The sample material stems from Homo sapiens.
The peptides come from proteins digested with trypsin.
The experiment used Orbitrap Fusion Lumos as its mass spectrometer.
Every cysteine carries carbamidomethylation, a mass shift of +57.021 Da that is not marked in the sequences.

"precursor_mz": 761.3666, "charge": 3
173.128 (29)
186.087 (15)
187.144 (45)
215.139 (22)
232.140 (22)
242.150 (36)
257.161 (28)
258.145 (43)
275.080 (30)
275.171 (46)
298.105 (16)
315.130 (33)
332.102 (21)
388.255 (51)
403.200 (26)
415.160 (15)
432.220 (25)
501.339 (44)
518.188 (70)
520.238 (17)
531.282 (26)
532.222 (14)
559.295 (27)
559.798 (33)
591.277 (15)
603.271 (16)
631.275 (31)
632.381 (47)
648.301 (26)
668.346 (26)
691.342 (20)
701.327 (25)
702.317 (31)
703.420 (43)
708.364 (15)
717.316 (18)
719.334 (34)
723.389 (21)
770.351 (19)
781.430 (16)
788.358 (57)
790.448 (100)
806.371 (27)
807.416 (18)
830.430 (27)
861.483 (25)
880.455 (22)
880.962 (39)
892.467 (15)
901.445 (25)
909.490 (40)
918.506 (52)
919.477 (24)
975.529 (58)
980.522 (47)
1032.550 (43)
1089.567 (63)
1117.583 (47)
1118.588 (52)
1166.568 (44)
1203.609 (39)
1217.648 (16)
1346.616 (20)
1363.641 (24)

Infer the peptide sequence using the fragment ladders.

A precursor at m/z 761.3666 with charge 3+ means a neutral mass of 2281.078 Da.

y ladder, read from the C-terminal end, beginning with water plus a proton (19.018):
y2 275.171: +256.153 = maybe K + Q; order not shown
y3 388.255: +113.084 = L/I
y4 501.339: +113.084 = L/I
y5 632.381: +131.042 = M
y6 703.420: +71.039 = A
y7 790.448: +87.028 = S
y8 861.483: +71.035 = A
y9 918.506: +57.023 = G
y10 975.529: +57.023 = G
y11 1032.550: +57.021 = G
y12 1089.567: +57.017 = G
y13 1203.609: +114.042 = N
y14 1363.641: +160.032 = C(+57.02)
Going from the last y ion to the whole peptide (MH+): 918.44 = a gap that this step does not resolve

b series from the N-terminal end, starting value H+ (1.007):
b2 186.087: +185.080 = maybe A + N, or G + Q; order not shown
b3 315.130: +129.043 = E
b? 648.301: +333.171 = a gap that this step does not resolve
b? 719.334: +71.033 = A
b? 806.371: +87.037 = S

b 806.371 plus y 1363.641 differs from the neutral mass plus two protons by 113.08 = L/I

These steps get as far as [gap 185.080]E[gap 333.171]ASLCNGGGGASAMLL[gap 256.153], leaving the gaps open. L stands for leucine or isoleucine, which have the same mass.

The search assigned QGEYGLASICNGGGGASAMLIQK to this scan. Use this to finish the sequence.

185.080 = QG (calculated 185.080)
333.171 = YGL (calculated 333.169)
256.153 = QK (calculated 256.154)
Total: 2281.083 Da calculated, 2281.078 Da from the precursor.

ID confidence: 99%
Ions assigned:
- b2, 186.087
- y2-H2O, 257.161
- y2-NH3, 258.145
- internal-CN, 275.080
- y2, 275.171
- b3-NH3, 298.105
- b3, 315.130
- internal-CNG, 332.102
- y3, 388.255
- internal-SAML, 403.200
- y4, 501.339
- b5-NH3, 518.188
- b6-NH3, 631.275
- y5, 632.381
- b6, 648.301
- a7, 691.342
- b7-H2O, 701.327
- b7-NH3, 702.317
- y6, 703.420
- b7, 719.334
- b8-H2O, 788.358
- y7, 790.448
- b8, 806.371
- y8, 861.483
- b9-H2O, 901.445
- y9, 918.506
- y10, 975.529
- y11, 1032.550
- y12, 1089.567
- y13, 1203.609
- y14-NH3, 1346.616
- y14, 1363.641
Probably co-isolated: LQVEHTVTEEITDVDLVHAQIHVAEGR/4 at m/z 760.39, with y2 232.140, b2 242.150, y4 432.220, y6 668.346, b6 708.364, y7 781.430, y8 909.490, y9 980.522, y10 1117.583, b10 1166.568